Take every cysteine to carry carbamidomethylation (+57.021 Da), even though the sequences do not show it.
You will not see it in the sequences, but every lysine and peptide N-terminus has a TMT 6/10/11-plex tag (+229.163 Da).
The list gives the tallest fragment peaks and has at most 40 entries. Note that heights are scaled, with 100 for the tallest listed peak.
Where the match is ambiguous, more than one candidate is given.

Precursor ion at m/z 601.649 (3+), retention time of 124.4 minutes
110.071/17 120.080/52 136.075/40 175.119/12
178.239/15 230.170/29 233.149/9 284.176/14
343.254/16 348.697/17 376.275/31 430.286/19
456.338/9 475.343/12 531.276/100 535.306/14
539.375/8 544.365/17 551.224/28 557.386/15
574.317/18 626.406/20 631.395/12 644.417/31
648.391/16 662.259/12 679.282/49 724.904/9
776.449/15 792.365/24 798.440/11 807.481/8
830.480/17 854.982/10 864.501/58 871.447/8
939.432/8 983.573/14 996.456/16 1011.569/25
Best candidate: LLTSYGFIQCSER
Estimated probability: 99%
Mods: only the fixed ones | Chemical formula: C77[13C]4H128N19[15N]O24S | Monoisotopic mass: 1801.9236 Da | Cleavages seen: 10 of 12 | Protein match: Cold shock domain containing E1 (CSDE1, A0ABI7YGP8) | Position in protein: 48-60 | Species: Felis catus | Residues whose order the peaks leave open: C10-E12
Peak assignments: immonium F at 120.080, immonium Y at 136.075, y1 at 175.119, intact tag at 230.170, b1 at 343.254, b2 at 456.338, b3-H2O at 539.375, y4 at 551.224, b3 at 557.386, b4-H2O at 626.406, b4 at 644.417, y5-NH3 at 662.259, y5 at 679.282, y6 at 792.365, b5 at 807.481, b6 at 864.501, y7 at 939.432, a7 at 983.573, y8 at 996.456, b7 at 1011.569

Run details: The origin of the sample is Felis catus. The study profiles metabolic reprogramming in the kidneys of domestic cats with spontaneous chronic kidney disease, comparing healthy controls, early-stage (IRIS 1/2) and late-stage (IRIS 3/4) CKD. Renal cortex and medulla proteomes were measured with TMT 6-plex multiplexing, with pooled reference channels in every set, alongside serum metabolomics and tissue RNA-seq. Conditions of this sample: material: kidney medulla. Protease for the digest: trypsin. Acquired on Orbitrap Fusion Lumos.